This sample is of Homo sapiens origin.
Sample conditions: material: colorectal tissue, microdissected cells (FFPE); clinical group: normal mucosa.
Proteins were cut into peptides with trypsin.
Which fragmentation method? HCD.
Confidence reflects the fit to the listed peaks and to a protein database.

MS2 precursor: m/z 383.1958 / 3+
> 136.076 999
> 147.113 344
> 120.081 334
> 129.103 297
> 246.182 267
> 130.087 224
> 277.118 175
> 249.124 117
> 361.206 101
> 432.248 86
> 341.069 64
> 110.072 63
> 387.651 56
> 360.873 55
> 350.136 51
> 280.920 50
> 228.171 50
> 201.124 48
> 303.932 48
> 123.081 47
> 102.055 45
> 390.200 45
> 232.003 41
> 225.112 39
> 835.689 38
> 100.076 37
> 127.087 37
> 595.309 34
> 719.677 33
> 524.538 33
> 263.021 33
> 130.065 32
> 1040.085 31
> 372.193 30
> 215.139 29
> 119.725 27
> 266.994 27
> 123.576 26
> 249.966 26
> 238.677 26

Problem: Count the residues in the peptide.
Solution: Peptide length = 9 residues.

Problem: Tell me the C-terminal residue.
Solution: Lysine, i.e. K.

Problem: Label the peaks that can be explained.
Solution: y1 +K 147.113 | y2 +V 246.182 | y3 +D 361.206 | y4 +A 432.248 | y5 +Y 595.309 | b2 +EF 277.118 | b3 +I 390.200 | y1-18 129.103 | y1-17 130.087 | y2-18 228.171 | b3-18 372.193 | a1 102.055 | a2 249.124 | internal YAD 350.136 | immonium F 120.081 | immonium Y 136.076

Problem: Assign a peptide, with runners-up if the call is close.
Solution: EFIYYADVK (very high)